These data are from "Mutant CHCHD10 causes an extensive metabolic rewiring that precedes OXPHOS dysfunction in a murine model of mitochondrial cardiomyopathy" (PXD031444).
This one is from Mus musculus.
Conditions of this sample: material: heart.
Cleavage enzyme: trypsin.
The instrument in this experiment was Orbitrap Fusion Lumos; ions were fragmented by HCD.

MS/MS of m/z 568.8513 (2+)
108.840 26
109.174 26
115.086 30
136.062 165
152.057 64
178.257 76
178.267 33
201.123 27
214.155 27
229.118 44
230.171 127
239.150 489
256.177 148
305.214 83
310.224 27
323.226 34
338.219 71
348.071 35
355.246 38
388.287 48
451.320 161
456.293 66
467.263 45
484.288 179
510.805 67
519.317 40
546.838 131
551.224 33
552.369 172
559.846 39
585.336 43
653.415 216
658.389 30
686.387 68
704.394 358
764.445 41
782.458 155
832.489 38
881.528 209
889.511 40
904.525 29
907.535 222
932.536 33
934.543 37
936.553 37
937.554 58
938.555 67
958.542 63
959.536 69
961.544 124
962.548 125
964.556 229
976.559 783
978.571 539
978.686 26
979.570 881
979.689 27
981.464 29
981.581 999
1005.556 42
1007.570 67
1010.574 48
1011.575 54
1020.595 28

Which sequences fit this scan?
VRVETTK(tmtpro), high, 99%

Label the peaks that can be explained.
239.150 (b2-NH3+); 256.177 (b2+); 305.214 (cleaved tag); 338.219 (b3-NH3+); 355.246 (b3+); 451.320 (y1+); 456.293 (a4+); 467.263 (b4-NH3+); 484.288 (b4+); 510.805 (y6-NH3++); 519.317 (y6++); 552.369 (y2+); 559.846 (prec-H2O++); 585.336 (b5+); 653.415 (y3+); 658.389 (a6+); 686.387 (b6+); 764.445 (y4-H2O+); 782.458 (y4+); 881.528 (y5+); 1020.595 (y6-NH3+)